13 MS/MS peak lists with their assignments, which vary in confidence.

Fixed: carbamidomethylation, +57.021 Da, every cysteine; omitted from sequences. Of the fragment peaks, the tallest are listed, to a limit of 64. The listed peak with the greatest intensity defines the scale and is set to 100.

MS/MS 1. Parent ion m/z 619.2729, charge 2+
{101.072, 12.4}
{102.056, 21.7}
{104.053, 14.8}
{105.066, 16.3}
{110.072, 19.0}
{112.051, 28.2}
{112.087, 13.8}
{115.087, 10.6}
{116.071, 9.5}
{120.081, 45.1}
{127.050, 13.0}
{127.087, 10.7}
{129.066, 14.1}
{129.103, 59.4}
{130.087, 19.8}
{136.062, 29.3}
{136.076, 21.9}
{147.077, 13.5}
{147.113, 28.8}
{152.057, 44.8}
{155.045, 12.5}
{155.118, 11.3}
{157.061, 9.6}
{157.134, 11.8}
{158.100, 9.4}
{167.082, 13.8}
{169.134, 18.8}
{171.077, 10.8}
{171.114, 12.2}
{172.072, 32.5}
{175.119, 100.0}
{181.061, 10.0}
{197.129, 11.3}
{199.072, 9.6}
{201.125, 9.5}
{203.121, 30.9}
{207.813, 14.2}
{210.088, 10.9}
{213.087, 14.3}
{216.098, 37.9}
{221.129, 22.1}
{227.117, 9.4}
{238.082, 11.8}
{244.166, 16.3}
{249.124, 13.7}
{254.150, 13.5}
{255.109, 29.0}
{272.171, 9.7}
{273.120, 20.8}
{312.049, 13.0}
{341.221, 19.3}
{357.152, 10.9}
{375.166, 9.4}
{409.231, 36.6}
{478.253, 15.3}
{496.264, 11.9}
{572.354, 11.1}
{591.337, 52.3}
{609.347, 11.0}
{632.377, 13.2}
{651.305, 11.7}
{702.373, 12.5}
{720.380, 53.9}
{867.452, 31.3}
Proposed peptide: GNTFEIS[+79.9663]PHR
Certainty: very high
Annotation: 102.056 is immonium E, 110.072 is immonium H, 112.087 is immonium R-NH3, 120.081 is immonium F, 155.045 is b2-NH3, 172.072 is b2, 175.119 is y1, 255.109 is b3-H2O, 273.120 is b3, 409.231 is y3, 478.253 is y4-H3PO4, 591.337 is y5-H3PO4, 720.380 is y6-H3PO4, 867.452 is y7-H3PO4

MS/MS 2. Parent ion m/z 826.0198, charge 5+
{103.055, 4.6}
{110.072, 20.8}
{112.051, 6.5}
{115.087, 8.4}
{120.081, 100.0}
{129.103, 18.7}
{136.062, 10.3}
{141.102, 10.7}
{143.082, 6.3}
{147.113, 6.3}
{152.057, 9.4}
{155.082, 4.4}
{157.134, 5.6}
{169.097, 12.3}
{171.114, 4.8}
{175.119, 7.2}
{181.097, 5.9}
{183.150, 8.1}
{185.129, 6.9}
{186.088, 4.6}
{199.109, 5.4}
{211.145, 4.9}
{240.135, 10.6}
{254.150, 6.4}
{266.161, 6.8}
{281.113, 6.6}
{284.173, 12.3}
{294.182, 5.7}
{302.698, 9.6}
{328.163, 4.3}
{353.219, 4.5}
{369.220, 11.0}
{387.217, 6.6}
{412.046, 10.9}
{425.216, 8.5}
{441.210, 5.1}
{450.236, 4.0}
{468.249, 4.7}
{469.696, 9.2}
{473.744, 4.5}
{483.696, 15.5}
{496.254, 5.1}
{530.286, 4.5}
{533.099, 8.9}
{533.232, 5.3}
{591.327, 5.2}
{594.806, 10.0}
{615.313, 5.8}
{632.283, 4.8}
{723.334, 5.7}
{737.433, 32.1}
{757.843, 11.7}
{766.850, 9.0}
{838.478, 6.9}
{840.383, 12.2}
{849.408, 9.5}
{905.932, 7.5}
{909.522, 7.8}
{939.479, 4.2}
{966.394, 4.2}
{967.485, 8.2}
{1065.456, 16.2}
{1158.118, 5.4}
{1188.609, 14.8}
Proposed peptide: not identified

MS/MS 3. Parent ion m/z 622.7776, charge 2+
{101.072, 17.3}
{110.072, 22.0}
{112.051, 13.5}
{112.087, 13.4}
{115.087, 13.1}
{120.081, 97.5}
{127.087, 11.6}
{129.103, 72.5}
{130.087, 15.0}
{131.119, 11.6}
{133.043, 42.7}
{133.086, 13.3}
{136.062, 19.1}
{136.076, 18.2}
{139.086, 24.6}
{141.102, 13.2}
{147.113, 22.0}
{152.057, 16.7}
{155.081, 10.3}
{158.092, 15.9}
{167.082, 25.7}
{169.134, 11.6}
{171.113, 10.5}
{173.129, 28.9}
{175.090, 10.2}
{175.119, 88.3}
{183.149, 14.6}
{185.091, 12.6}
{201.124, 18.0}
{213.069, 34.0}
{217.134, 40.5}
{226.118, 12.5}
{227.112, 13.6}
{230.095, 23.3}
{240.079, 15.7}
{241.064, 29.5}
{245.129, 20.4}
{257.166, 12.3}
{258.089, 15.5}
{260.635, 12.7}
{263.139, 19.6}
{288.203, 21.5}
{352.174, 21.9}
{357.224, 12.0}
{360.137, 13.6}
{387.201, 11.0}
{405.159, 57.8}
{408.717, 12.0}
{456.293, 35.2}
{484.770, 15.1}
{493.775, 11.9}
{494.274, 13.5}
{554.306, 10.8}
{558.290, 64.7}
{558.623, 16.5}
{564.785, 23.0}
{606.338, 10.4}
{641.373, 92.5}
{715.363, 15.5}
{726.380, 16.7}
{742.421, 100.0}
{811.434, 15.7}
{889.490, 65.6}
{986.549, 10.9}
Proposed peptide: CPFTGQVS[+79.9663]IR
Certainty: very high
Annotation: 101.072 is immonium Q, 112.087 is immonium R-NH3, 120.081 is immonium F, 133.043 is a1, 158.092 is y1-NH3, 175.119 is y1, 217.134 is internal PF-CO, 230.095 is a2, 240.079 is b2-H2O, 245.129 is internal PF, 258.089 is b2, 288.203 is y2, 357.224 is y3-H3PO4, 405.159 is b3, 456.293 is y4-H3PO4, 493.775 is y9-H3PO4++, 494.274 is y9-H3PO4++ isotope, 641.373 is y6-H3PO4, 742.421 is y7-H3PO4, 889.490 is y8-H3PO4, 986.549 is y9-H3PO4

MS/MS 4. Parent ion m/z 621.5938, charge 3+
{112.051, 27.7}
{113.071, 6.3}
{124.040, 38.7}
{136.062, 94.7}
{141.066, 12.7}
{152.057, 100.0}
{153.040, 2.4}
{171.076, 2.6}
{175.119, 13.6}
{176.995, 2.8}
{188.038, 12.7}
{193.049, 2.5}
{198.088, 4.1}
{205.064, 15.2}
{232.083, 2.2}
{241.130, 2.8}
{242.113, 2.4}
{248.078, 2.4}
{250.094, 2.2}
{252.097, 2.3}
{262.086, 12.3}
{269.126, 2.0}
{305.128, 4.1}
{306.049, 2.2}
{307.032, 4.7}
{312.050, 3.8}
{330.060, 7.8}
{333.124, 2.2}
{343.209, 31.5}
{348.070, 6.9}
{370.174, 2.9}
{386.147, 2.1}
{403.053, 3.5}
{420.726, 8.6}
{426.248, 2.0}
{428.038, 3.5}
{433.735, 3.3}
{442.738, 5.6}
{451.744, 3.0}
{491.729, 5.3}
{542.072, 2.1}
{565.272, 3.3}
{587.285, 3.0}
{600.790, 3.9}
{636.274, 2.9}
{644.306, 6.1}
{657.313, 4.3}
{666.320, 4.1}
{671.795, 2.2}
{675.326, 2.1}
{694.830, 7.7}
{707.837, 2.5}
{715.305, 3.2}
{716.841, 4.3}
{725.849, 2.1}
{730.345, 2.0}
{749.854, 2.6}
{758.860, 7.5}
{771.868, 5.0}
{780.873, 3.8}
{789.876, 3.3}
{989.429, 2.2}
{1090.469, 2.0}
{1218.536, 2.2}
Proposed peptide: GM[+15.9949]GATSASSDGSGRTT[+79.9663]PAR
Certainty: moderate
Competing matches: GM[+15.9949]GATSASSDGS[+79.9663]GRTTPAR, very low; GM[+15.9949]GATSASSDGSGRT[+79.9663]TPAR, very low
These differ only in where the modification sits.
Annotation under the best match: 141.066 is b2-CH4SO, 175.119 is y1, 198.088 is b3-CH4SO, 205.064 is b2, 262.086 is b3, 269.126 is b4-CH4SO, 305.128 is a4, 333.124 is b4, 343.209 is y3, 370.174 is b5-CH4SO, 426.248 is y4-H3PO4, 442.738 is y9-H3PO4++, 491.729 is y9++, 587.285 is y12-H3PO4++, 636.274 is y12++, 666.320 is y14-H3PO4++, 671.795 is y13++, 715.305 is y14++, 716.841 is y15-H3PO4++, 780.873 is y17-H3PO4++

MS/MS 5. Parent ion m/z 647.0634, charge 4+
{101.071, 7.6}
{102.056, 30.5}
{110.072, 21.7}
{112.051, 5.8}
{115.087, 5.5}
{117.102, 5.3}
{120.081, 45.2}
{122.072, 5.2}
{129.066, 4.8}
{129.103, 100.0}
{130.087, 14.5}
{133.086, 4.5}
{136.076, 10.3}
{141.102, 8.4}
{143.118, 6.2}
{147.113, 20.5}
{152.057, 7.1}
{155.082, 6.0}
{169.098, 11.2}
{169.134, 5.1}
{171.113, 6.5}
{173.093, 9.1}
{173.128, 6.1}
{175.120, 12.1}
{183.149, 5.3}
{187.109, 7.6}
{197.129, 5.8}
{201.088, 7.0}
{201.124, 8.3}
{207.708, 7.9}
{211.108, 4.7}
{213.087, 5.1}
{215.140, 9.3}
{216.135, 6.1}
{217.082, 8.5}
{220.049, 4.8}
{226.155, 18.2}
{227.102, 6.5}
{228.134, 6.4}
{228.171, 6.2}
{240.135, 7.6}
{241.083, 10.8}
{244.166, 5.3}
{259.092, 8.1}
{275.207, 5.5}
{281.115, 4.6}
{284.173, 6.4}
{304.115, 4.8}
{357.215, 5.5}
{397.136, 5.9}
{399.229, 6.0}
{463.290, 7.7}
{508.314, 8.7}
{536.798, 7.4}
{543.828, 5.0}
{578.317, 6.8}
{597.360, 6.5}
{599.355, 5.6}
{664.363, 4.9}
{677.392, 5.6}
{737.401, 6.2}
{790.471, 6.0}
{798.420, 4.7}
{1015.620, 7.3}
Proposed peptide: none found

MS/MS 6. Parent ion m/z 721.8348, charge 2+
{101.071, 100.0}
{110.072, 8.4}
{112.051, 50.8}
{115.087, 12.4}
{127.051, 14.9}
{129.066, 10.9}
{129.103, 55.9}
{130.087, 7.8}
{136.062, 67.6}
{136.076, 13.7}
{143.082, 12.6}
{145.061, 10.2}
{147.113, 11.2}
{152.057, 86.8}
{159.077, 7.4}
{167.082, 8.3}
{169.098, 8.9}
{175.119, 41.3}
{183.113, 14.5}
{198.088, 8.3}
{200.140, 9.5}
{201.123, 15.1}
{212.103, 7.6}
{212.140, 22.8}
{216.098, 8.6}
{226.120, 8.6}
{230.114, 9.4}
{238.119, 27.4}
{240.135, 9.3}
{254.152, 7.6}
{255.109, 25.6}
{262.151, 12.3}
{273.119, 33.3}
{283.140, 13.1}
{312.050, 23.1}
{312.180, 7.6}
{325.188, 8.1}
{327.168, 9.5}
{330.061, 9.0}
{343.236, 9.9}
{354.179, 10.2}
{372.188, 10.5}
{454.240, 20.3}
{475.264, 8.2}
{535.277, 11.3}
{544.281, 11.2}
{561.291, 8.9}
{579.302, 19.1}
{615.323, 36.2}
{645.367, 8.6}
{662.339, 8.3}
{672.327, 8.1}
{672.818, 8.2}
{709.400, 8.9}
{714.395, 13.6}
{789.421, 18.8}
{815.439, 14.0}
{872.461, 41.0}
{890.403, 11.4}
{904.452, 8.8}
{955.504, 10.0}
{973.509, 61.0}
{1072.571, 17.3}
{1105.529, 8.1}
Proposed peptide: GSQVTGTVAS[+79.9663]NVSR
Certainty: very high
Annotation: 101.071 is immonium Q, 127.051 is b2-H2O, 145.061 is b2, 175.119 is y1, 255.109 is b3-H2O, 262.151 is y2, 273.119 is b3, 354.179 is b4-H2O, 372.188 is b4, 475.264 is y4, 544.281 is y5-H3PO4, 615.323 is y6-H3PO4, 714.395 is y7-H3PO4, 815.439 is y8-H3PO4, 872.461 is y9-H3PO4, 973.509 is y10-H3PO4, 1072.571 is y11-H3PO4

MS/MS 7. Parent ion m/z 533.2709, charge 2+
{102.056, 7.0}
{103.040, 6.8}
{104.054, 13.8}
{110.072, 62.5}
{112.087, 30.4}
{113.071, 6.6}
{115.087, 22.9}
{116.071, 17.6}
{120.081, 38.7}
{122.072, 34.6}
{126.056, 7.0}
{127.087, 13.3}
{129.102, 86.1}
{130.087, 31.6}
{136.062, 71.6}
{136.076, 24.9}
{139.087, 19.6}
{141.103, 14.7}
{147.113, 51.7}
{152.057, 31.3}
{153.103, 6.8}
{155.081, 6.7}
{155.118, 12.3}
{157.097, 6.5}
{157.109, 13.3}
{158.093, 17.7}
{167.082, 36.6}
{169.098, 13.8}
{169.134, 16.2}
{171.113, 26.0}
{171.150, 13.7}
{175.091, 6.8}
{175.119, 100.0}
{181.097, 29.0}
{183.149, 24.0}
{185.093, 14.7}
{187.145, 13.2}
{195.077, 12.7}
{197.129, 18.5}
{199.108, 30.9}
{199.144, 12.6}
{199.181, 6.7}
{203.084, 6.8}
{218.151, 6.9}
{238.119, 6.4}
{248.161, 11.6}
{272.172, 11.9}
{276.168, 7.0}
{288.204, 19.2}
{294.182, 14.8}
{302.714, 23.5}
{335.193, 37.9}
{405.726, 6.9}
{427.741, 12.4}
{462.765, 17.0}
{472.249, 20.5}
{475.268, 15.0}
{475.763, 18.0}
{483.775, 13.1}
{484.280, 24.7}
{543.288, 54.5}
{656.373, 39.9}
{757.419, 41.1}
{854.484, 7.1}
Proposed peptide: IPTIAIS[+79.9663]DR
Certainty: very high
Annotation: 112.087 is immonium R-NH3, 157.109 is y1-H2O, 158.093 is y1-NH3, 175.119 is y1, 183.149 is a2, 294.182 is b3-H2O, 427.741 is y8-H3PO4++, 472.249 is y4-H3PO4, 484.280 is precursor-H3PO4++, 543.288 is y5-H3PO4, 656.373 is y6-H3PO4, 757.419 is y7-H3PO4, 854.484 is y8-H3PO4

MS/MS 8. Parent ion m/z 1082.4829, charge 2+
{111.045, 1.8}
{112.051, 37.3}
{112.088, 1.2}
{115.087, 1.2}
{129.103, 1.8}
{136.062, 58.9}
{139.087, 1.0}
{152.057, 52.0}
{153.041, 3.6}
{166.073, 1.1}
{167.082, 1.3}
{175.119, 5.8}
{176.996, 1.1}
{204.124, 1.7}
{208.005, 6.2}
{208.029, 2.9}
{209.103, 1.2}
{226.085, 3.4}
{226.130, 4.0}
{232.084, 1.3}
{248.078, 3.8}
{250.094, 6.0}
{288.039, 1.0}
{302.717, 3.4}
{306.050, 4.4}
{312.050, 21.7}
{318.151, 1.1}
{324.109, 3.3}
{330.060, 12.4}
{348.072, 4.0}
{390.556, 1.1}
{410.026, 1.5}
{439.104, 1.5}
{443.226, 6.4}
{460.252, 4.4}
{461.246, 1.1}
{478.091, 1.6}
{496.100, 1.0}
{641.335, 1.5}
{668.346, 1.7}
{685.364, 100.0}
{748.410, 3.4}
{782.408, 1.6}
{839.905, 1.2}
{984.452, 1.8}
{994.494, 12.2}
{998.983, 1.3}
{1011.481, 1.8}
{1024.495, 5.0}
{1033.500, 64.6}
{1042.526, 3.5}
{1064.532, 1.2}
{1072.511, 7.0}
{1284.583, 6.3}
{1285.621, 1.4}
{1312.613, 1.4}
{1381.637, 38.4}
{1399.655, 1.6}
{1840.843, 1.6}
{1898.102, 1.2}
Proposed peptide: not identified

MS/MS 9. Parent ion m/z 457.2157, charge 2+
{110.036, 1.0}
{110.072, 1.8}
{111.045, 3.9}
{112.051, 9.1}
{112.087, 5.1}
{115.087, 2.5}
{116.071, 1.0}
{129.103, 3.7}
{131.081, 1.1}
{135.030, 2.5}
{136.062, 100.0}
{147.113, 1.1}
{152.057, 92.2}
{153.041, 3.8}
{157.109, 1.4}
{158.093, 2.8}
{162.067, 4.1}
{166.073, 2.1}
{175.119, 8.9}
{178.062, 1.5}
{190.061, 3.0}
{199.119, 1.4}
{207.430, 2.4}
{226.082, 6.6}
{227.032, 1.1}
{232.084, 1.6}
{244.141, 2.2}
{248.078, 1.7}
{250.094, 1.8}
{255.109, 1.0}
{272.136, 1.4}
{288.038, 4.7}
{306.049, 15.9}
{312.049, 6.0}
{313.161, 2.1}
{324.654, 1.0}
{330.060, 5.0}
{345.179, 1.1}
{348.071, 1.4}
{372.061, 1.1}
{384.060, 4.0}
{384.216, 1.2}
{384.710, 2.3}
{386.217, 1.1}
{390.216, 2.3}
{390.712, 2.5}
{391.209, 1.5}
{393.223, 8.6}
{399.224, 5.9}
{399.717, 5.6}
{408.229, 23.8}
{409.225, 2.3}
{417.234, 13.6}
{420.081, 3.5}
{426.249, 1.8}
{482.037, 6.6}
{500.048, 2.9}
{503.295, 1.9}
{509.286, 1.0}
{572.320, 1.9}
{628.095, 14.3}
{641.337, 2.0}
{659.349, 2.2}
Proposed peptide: no reliable match

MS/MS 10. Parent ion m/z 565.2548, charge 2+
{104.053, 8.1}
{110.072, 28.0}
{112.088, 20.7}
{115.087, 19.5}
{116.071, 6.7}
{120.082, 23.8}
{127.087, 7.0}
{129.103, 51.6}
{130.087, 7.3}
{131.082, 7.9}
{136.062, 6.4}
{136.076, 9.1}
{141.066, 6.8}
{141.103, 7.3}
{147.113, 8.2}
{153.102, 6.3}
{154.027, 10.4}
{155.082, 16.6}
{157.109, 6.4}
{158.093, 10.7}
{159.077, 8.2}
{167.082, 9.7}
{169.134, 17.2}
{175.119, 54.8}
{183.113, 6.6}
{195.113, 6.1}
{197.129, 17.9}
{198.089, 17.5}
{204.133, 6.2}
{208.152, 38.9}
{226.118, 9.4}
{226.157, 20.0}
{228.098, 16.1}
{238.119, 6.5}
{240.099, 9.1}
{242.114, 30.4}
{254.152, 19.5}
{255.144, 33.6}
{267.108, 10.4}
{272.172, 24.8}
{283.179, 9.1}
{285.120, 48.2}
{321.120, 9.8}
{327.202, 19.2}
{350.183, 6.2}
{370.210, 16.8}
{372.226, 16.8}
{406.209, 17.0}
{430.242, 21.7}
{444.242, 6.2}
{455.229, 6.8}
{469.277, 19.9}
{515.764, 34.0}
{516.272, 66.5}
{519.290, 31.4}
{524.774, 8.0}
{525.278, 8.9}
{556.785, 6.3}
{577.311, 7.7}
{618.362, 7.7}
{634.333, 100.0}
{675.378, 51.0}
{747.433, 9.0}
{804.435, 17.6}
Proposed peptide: SGT[+79.9663]GIGFSAPR
Certainty: high
Competing matches: S[+79.9663]GTGIGFSAPR, very low
These differ only in where the modification sits.
Annotation under the best match: 112.088 is immonium R-NH3, 120.082 is immonium F, 157.109 is y1-H2O, 158.093 is y1-NH3, 175.119 is y1, 228.098 is b3-H3PO4, 255.144 is y2-NH3, 272.172 is y2, 285.120 is b4-H3PO4, 430.242 is y4, 444.242 is y9-H3PO4++, 455.229 is b6-H3PO4, 516.272 is precursor-H3PO4++, 577.311 is y5, 634.333 is y6, 804.435 is y8

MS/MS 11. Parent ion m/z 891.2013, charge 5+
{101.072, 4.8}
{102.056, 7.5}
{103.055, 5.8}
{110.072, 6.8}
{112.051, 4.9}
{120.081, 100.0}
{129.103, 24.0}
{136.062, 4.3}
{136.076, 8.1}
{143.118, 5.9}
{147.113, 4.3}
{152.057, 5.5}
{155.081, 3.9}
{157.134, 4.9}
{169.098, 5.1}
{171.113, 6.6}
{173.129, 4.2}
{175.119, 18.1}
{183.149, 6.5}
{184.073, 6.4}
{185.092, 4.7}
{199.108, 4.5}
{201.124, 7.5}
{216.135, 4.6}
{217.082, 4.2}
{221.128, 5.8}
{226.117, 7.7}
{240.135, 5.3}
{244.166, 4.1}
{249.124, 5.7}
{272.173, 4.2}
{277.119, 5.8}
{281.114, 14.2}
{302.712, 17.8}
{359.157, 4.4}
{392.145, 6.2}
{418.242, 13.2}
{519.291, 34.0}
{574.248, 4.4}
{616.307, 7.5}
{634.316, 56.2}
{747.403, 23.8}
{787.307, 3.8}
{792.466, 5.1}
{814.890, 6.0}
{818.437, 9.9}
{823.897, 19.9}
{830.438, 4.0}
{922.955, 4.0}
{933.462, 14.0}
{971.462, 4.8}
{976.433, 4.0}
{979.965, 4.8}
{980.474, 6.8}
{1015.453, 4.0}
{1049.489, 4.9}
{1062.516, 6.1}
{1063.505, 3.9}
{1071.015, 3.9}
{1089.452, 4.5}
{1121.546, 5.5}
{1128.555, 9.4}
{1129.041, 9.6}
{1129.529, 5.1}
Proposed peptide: no confident match

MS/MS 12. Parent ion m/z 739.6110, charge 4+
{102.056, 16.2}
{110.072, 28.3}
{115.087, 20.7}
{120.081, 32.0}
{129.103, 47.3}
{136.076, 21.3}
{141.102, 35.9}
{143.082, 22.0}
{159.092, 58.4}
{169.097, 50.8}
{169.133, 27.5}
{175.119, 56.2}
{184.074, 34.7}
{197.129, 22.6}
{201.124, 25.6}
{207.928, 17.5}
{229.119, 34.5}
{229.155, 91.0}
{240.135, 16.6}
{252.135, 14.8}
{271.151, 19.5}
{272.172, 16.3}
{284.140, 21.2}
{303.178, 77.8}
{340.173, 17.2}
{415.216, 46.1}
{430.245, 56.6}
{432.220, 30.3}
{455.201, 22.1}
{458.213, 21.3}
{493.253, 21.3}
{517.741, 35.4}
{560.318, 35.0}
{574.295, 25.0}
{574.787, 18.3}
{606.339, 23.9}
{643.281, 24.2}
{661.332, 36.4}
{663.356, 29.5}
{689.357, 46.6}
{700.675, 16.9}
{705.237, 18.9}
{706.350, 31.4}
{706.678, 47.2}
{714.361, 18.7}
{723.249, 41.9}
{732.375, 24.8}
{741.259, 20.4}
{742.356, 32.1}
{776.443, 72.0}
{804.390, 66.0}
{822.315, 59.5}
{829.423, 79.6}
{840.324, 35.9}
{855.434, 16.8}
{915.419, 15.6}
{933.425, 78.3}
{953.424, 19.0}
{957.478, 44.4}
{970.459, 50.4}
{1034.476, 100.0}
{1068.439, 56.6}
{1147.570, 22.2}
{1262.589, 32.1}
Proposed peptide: no confident match

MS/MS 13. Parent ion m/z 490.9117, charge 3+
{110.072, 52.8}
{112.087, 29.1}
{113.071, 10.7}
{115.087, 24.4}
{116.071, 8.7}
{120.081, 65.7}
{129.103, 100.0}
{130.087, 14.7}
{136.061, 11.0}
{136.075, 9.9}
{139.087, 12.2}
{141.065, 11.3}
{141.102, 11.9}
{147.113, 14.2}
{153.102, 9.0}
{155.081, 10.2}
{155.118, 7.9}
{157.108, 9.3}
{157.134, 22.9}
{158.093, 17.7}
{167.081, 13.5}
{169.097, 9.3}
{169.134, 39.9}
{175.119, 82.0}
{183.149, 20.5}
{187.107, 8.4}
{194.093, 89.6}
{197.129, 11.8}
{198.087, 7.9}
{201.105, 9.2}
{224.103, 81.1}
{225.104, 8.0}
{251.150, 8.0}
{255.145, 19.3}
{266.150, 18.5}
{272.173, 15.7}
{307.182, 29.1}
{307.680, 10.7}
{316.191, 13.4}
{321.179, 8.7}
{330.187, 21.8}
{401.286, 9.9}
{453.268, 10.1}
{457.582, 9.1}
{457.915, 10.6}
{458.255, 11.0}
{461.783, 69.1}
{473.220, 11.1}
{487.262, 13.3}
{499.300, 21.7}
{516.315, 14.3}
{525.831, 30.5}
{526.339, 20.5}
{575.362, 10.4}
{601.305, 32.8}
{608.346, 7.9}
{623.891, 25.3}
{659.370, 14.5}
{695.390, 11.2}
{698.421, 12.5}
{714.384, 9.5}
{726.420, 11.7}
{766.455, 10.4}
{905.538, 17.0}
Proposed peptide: no confident match

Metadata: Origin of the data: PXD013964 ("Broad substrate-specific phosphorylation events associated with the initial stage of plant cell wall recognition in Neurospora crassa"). The sample comes from Neurospora crassa. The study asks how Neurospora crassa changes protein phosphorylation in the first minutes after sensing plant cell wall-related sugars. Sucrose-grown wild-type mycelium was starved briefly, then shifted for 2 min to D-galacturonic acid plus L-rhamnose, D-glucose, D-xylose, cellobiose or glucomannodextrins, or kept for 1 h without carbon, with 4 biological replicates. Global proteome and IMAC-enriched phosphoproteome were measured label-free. Source instrument: Q Exactive.